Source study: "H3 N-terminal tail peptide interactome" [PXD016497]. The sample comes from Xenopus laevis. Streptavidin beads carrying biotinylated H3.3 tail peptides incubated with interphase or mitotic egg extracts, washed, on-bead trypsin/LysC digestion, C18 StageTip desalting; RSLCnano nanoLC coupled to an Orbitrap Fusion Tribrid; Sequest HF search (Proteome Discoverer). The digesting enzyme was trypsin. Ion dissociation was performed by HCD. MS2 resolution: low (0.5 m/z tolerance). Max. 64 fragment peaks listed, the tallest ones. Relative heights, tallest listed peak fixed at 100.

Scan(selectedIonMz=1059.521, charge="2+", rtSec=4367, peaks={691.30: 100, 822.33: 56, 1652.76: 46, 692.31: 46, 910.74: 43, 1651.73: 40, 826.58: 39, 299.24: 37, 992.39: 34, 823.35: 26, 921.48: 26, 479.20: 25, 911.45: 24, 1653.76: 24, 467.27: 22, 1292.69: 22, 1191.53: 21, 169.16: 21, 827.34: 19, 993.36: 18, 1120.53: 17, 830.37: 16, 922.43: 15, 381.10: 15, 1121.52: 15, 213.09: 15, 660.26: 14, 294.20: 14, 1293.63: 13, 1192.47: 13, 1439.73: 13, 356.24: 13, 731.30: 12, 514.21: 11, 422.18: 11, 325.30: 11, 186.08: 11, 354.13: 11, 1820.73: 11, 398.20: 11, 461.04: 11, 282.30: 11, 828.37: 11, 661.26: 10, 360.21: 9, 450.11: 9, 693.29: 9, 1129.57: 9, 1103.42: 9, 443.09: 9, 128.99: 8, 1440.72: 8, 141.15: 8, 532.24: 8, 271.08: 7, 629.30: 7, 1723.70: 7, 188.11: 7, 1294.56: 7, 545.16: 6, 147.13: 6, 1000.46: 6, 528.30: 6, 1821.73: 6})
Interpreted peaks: 147.13 [y(1) +K] | 294.20 [y(2) +F] | 422.18 [y(3) +Q] | 479.20 [y(4) +G] | 691.30 [y(6) +PD] | 822.33 [y(7) +M] | 921.48 [y(8) +V] | 992.39 [y(9) +A] | 1120.53 [y(10) +Q] | 1191.53 [y(11) +A] | 1292.69 [y(12) +T] | 1439.73 [y(13) +F] | 1651.73 [y(15) +PD] | 910.74 [y(17)++ +PA] | 299.24 [b(3) +IGQ] | 467.27 [b(5) +PA] | 128.99 [y(1)-H2O] | 1103.42 [y(10)-NH3] | 450.11 [b(5)-NH3] | 271.08 [a(3)] | 826.58 [y(15)++ or b(8)] | 692.31 [y(6) isotope] | 823.35 [y(7) isotope] | 922.43 [y(8) isotope] | 993.36 [y(9) isotope] | 1121.52 [y(10) isotope] | 1192.47 [y(11) isotope] | 1293.63 [y(12) isotope] | 1440.72 [y(13) isotope] | 1652.76 [y(15) isotope]
Candidate sequences: {"IGQPAPDFTAQAVMPDGQFK": 0.99}
Modified residues: none
Elemental formula: C95H144N24O29S
Share of listed intensity explained: 66%
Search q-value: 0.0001
Measured neutral mass: 2117.027 Da